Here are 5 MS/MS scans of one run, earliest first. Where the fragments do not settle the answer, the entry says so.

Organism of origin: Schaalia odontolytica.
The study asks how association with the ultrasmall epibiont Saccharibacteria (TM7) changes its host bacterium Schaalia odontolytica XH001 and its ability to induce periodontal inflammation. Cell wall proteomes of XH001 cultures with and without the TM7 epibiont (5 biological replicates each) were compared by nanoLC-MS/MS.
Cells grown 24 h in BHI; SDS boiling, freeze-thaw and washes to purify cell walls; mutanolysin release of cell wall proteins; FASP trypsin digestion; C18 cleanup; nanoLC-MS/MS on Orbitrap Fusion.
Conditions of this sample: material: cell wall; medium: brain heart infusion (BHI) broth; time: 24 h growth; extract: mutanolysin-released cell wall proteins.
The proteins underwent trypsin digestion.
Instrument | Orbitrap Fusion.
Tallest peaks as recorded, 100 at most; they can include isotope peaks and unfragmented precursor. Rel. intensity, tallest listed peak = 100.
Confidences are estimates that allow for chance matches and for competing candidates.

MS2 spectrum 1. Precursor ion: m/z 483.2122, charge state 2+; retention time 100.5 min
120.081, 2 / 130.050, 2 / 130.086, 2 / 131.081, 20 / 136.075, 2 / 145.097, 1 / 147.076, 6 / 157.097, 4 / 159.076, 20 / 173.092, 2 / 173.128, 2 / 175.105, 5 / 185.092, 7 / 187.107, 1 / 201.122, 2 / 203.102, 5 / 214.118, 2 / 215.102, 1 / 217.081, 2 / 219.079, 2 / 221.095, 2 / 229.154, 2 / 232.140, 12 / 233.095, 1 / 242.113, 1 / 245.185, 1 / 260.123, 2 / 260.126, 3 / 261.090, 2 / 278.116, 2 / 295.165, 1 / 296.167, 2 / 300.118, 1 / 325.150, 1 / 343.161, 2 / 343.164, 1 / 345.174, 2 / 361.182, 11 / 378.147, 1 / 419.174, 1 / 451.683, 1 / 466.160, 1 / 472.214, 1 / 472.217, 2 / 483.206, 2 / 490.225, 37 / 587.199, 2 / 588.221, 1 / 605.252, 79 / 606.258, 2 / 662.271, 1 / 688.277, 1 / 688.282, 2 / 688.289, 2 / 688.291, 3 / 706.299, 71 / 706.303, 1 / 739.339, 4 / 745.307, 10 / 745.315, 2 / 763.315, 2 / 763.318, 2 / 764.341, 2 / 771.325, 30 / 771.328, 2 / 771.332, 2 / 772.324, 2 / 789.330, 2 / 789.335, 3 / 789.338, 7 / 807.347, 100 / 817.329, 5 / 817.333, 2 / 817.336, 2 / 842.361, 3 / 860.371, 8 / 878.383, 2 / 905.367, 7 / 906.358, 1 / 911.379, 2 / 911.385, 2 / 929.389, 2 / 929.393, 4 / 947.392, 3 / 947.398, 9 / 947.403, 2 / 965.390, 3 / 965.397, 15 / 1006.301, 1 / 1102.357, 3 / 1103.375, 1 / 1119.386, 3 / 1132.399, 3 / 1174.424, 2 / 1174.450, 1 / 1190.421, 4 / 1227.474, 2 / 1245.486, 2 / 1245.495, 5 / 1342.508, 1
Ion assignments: 232.140 y2 +GR, 361.182 y3 +E, 490.225 y4 +E, 706.299 y6 +TD, 807.347 y7 +T, 878.383 y8 +A, 159.076 b2 +SA, 260.123 b3 +T, 472.214 y4-H2O, 588.221 y5-NH3, 688.289 y6-H2O, 789.338 y7-H2O, 860.371 y8-H2O, 242.113 b3-H2O, 343.161 b4-H2O, 131.081 a2, 145.097 internal AT-CO, 173.092 internal AT, 185.092 internal TT-H2O, 203.102 internal TT, 217.081 internal TD
Best hit: SATTDEEGR
Conf.: almost certain
Other possibilities: -
Precursor error: +0.1 ppm
Bonds covered: 6 of 8

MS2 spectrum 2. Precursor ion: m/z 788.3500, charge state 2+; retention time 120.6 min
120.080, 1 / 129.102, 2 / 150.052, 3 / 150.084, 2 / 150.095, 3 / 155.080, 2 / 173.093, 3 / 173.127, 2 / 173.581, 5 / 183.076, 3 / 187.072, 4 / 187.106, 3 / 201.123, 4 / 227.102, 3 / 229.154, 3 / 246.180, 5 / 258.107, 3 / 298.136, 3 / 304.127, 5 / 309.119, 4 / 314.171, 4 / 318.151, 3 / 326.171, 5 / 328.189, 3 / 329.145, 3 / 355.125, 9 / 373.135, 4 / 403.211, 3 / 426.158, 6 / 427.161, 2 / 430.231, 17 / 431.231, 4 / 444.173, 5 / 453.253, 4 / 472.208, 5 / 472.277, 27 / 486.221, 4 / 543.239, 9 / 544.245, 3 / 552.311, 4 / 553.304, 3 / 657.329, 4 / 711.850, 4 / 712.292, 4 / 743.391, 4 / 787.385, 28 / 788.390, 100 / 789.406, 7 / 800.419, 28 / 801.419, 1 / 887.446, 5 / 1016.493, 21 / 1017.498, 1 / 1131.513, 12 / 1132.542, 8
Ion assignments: 246.180 y2 +VK, 472.277 y4 +PE, 743.391 y7 +GVD, 800.419 y8 +G, 1016.493 y10 +SE, 1131.513 y11 +D, 258.107 b3 +EAG, 373.135 b4 +D, 444.173 b5 +A, 129.102 y1-H2O, 229.154 y2-NH3, 183.076 b2-H2O, 355.125 b4-H2O, 426.158 b5-H2O, 173.093 a2, 187.072 internal DA, 227.102 internal PE, 326.171 internal PEV, 329.145 internal GGVD, 427.161 b5-H2O isotope, 801.419 y8 isotope, 1017.498 y10 isotope
Best hit: EAGDADSEGGVDPEVK picked at isotope +1
Conf.: almost certain
Other possibilities: -
Bonds covered: 8 of 15

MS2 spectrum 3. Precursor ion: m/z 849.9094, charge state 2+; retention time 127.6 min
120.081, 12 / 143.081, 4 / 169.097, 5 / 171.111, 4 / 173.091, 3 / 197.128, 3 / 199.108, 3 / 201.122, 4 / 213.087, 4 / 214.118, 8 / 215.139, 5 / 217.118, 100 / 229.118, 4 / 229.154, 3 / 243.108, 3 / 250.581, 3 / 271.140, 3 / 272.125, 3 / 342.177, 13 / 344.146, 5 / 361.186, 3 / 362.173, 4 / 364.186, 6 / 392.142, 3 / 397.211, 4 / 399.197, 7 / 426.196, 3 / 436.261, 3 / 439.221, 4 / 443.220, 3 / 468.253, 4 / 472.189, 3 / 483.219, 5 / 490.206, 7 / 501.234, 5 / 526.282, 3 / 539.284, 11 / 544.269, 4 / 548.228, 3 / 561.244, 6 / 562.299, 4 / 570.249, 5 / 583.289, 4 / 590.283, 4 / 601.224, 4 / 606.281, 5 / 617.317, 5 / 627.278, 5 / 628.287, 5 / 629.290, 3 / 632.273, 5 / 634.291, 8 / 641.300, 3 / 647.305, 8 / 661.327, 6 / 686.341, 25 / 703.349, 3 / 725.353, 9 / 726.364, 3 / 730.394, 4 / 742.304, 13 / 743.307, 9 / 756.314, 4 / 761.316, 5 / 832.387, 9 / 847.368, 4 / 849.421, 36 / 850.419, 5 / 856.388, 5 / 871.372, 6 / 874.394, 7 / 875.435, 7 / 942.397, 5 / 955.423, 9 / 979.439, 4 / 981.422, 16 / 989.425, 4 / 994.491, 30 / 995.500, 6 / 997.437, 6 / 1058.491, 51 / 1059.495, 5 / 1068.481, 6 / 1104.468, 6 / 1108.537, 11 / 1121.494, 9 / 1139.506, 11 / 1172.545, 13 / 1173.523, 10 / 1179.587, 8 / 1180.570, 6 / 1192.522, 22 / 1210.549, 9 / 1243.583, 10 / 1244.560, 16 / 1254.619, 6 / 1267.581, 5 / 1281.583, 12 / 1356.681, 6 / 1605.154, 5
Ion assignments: 143.081 b2 +AA, 214.118 b3 +A, 426.196 b5 +PD, 539.284 b6 +L, 725.353 b7 +W, 955.423 b9 +DD, 1139.506 b11 +PS, 1210.549 b12 +A, 1281.583 b13 +A, 201.122 y2-H2O, 1121.494 b11-H2O, 1192.522 b12-H2O
Best hit: AAAPDLWDDPSAAQAVT
Conf.: more likely than not
Other possibilities: -

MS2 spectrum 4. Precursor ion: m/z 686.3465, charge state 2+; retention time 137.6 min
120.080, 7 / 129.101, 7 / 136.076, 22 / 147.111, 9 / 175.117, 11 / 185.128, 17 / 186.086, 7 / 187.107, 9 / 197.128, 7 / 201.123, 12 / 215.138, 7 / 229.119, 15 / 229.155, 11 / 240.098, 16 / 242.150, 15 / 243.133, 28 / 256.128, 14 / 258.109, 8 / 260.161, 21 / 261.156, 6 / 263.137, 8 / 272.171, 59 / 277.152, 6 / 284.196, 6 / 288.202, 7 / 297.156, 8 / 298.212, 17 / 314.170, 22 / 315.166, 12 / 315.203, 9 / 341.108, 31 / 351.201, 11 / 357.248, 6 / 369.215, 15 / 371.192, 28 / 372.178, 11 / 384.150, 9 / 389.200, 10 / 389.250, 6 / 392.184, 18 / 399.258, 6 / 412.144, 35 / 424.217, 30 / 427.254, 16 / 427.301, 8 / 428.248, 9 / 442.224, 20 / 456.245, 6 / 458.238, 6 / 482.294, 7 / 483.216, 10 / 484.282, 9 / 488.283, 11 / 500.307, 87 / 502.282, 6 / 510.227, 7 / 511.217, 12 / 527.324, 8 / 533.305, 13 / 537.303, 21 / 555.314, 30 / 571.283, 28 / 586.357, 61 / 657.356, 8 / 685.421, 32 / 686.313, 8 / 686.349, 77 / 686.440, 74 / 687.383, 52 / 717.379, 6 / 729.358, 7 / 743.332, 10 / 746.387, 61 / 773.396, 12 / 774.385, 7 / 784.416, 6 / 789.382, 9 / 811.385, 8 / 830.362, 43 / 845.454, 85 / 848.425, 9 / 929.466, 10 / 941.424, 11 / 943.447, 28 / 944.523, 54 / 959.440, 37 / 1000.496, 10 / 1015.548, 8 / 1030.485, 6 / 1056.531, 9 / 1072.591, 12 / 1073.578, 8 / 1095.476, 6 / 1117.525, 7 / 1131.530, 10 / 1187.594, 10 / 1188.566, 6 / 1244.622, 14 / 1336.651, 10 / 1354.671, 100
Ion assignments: 175.117 y1 +R, 272.171 y2 +P, 571.283 y5 +PSD, 743.332 y7 +GD, 830.362 y8 +S, 943.447 y9 +I, 1056.531 y10 +L, 187.107 b2 +VS, 315.166 b3 +Q, 428.248 b4 +L, 297.156 b3-H2O
Best hit: VSQLISGDPSDPR picked at isotope +1
Conf.: highly likely
Other possibilities: -
Bonds covered: 8 of 12

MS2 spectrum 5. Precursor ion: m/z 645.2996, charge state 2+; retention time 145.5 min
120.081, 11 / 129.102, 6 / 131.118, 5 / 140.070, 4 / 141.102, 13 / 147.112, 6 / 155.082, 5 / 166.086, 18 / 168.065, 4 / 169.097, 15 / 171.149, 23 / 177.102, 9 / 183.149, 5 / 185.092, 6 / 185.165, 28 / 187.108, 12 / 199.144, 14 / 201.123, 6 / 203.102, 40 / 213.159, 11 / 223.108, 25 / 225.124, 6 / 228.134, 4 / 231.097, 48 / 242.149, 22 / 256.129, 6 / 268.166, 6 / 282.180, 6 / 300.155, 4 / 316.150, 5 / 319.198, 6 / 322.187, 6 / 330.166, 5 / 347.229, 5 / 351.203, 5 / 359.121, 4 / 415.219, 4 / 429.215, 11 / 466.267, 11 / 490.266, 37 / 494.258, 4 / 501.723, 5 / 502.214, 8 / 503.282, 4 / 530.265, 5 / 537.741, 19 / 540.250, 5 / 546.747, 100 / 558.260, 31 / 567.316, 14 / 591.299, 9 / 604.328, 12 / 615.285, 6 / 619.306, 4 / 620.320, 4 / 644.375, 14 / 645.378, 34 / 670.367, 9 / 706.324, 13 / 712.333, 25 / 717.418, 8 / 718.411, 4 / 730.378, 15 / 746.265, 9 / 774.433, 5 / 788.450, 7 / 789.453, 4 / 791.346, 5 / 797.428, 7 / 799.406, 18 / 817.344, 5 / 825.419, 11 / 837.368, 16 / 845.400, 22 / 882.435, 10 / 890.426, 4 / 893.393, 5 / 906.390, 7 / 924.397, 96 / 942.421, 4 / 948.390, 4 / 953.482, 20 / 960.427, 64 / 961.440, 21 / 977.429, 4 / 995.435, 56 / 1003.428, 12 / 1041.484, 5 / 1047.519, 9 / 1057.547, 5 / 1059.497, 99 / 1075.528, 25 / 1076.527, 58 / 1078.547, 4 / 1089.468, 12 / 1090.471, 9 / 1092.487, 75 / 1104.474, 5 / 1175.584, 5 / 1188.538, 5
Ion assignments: 147.112 y1 +K, 319.198 y3 +TA, 466.267 y4 +F, 567.316 y5 +T, 730.378 y6 +Y, 845.400 y7 +D, 960.427 y8 +D, 1059.497 y9 +V, 1188.538 y10 +E, 231.097 b2 +TE, 330.166 b3 +V, 129.102 y1-H2O, 201.123 y2-NH3, 942.421 y8-H2O, 1041.484 y9-H2O, 203.102 a2, 120.081 immonium F
Best hit: TEVDDYTFTAK
Conf.: almost certain
Other possibilities: -
Precursor error: +1.8 ppm
Bonds covered: 9 of 10